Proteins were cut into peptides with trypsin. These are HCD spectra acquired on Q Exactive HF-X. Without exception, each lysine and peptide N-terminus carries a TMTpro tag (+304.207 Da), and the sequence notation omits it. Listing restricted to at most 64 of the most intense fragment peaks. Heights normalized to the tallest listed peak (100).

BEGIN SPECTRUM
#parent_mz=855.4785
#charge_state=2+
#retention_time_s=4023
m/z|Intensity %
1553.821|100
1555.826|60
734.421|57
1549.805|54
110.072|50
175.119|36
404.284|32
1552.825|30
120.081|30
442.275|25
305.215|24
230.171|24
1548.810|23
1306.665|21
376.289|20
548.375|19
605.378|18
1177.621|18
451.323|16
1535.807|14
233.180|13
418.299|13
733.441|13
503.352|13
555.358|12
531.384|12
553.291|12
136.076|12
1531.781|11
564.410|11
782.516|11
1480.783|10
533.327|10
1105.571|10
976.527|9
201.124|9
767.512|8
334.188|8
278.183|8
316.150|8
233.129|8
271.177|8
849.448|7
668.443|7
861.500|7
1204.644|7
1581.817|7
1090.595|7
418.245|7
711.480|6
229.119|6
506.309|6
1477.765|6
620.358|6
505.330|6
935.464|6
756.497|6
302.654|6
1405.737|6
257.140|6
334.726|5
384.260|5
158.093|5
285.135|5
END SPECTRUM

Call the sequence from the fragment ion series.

The precursor at m/z 855.4785 with charge 2+ has a neutral mass of 1708.942 Da.

In the y series, reading runs from the C-terminus and begins at water plus a proton (19.018):
y1 175.119: +156.101 = R
y(n) 506.309: +331.190 = a gap, left open
y(n) 605.378: +99.069 = V
y(n) 734.421: +129.043 = E
y(n) 849.448: +115.027 = D
y(n) 1090.595: +241.147 = a mass that would fit L/I + Q
y(n) 1177.621: +87.026 = S
y(n) 1306.665: +129.044 = possibly E
Last y ion to whole peptide (MH+): 403.28 = V with the terminal +304.21

From the N-terminus, the b series, with one proton (1.007) as its origin:
b1 404.284: +403.277 = V with the terminal +304.21
b2 533.327: +129.043 = possibly E
b3 620.358: +87.031 = S
b4 733.441: +113.083 = L/I
b5 861.500: +128.059 = Q
b6 976.527: +115.027 = D
b7 1105.571: +129.044 = E
b8 1204.644: +99.073 = V

These singly charged ions give only part of the sequence: V[gap 129.043]SLQDEV[gap 331.190]R. Mass does not tell L from I, so L stands for either.

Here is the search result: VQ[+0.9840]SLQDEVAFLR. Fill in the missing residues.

129.043 = Q[+0.9840] (calculated 129.043)
331.190 = AFL (calculated 331.190)
Peptide mass: 1708.932 Da (calculated).

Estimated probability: 0.99
Identified fragments:
mz,ion
120.081,imm. F
158.093,y1-NH3
175.119,y1
271.177,y2-NH3
305.215,cleaved tag
376.289,a1
404.284,b1
418.245,y3-NH3
505.330,a2
506.309,y4
533.327,b2
605.378,y5
620.358,b3
733.441,b4
734.421,y6
849.448,y7
861.500,b5
976.527,b6
1090.595,y9
1105.571,b7
1177.621,y10
1204.644,b8
1306.665,y11